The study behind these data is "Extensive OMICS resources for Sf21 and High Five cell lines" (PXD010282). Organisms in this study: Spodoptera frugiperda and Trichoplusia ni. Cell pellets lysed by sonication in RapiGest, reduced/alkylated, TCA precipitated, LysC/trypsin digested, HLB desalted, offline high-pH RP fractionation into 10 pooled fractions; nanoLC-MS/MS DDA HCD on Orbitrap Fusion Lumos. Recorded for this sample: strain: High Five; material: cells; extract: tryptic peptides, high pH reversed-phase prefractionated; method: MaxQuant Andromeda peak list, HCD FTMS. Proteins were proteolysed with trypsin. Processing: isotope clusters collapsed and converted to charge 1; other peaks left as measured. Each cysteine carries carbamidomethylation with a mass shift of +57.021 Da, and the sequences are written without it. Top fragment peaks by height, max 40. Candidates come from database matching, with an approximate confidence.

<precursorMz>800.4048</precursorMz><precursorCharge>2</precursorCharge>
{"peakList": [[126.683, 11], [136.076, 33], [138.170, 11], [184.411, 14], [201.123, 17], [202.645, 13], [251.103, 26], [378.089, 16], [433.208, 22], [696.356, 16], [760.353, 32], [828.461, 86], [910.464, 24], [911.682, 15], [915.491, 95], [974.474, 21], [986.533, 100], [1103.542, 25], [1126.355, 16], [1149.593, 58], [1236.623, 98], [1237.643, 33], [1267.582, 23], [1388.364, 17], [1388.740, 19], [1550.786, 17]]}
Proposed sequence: YSISYASPNLSELR (confidence 0.90)
Modifications: none
Molecular formula: C71H110N18O24
Share of listed intensity explained: 62%
Bonds covered: 6 of 13
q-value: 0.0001
Taxon: Trichoplusia ni
Observed mass: 1598.795 Da
Ion assignments: 828.461 y(7), 915.491 y(8), 986.533 y(9), 1149.593 y(10), 1236.623 y(11), 251.103 b(2), 433.208 b(4)-H2O, 201.123 internal-SI, 136.076 immonium Y